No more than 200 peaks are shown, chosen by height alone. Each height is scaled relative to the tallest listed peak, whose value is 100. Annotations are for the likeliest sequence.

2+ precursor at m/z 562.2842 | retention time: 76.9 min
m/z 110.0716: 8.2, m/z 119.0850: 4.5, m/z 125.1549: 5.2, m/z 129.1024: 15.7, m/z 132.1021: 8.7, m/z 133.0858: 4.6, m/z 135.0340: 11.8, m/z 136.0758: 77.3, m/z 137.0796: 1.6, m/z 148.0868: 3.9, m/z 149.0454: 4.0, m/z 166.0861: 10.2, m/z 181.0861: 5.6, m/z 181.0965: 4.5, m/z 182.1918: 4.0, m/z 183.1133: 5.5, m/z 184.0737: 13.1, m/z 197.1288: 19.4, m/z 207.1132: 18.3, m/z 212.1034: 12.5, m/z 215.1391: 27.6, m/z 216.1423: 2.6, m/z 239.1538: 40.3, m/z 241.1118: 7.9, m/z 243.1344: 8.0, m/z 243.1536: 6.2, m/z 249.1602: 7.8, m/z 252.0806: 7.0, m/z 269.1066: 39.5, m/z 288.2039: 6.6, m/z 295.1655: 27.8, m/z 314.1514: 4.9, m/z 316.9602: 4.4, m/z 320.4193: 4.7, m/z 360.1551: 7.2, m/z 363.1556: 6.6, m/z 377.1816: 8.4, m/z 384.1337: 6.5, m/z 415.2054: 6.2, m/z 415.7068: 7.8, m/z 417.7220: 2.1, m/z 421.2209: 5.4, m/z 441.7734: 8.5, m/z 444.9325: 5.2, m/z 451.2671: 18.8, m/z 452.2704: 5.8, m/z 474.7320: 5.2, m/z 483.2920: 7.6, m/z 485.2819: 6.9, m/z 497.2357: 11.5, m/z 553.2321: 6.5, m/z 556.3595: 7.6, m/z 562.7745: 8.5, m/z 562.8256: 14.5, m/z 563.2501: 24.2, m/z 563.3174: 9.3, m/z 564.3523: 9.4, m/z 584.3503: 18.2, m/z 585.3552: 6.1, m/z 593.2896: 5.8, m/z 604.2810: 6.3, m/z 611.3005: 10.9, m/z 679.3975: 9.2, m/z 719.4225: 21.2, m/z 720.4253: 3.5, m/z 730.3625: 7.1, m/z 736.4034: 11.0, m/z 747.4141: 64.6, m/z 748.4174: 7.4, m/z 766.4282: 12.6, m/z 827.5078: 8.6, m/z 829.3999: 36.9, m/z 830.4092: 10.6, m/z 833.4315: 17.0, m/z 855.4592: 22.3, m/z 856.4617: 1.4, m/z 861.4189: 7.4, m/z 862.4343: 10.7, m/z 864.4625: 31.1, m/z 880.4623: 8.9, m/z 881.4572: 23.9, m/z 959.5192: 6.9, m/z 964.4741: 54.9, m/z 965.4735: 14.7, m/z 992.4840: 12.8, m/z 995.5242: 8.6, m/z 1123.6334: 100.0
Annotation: y1 +I 132.10 | y2 +Y 295.17 | y7 855.46 | b2 +MH 269.11 | b3 +D 384.13 | b5 +KV 611.30 | b7 +FA 829.40 | b7^2 415.21 | b5-18 593.29 | a2 241.11 | imm(H) 110.07 | imm(Y) 136.08 | imm(Y) M+1 137.08 | b7 M+1 830.41 | y7 M+1 856.46
Candidate sequences:
1. MHDKVFAYI [99%]
Precursor mass error: +0.6 ppm
Cleavages seen: 5 of 8
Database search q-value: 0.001
Protein: Low density lipoprotein receptor adapter protein 1 (LDLRAP1, Q5SW96)
Measured neutral mass: 1122.554 Da

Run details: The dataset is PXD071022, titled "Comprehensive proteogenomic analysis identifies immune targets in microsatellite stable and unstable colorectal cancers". The sample derives from Homo sapiens. Sample details: material: primary tumor tissue (colon); clinical group: colorectal adenocarcinoma; extract: HLA class I peptides (W6/32 immunoprecipitation). Keep in mind that nobody digested this sample with a protease before measuring it. Mass spectrometer used: Orbitrap Ascend.